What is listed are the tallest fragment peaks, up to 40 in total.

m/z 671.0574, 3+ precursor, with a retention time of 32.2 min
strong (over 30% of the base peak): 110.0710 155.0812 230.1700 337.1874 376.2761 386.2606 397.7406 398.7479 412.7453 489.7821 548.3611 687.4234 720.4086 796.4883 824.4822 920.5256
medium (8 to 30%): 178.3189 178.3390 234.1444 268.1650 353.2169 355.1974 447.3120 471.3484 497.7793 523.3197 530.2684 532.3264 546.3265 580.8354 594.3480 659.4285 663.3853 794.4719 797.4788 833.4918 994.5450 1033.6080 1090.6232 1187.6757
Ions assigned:
y1	376.2761
y2	447.3120
y3	548.3611
y4	663.3853
y5	720.4086
y6	833.4918
y7	920.5256
y8	1033.6080
y9	1090.6232
y10	1187.6757
y10^2+	594.3480
b2	471.3484
b4	687.4234
b5	824.4822
b5^2+	412.7453
b7^2+	489.7821
b8^2+	546.3265
b9-18^2+	580.8354
a4	659.4285
a5	796.4883
int(PG)	155.0812
int(PGL)	268.1650
int(PGLS)	355.1974
imm. H	110.0710
tag ion	230.1700
What it could be:
  IK[+229.1629]SEHPGLSIGDTAK[+229.1629] | secure, 98%
Modifications: a TMT 6/10/11-plex tag on K2 and a TMT 6/10/11-plex tag on K15
Formula: C83[13C]8H153N21[15N]2O27
Theoretical neutral mass: 2010.1515 Da
Source protein: High mobility group protein B2 (HMGB2, P26583)

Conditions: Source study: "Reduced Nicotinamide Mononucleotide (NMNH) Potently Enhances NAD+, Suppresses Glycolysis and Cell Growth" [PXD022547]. Origin (species): Homo sapiens. Proteolytic enzyme: trypsin. The fragmentation method was HCD, and the measurements were made on Orbitrap Fusion Lumos.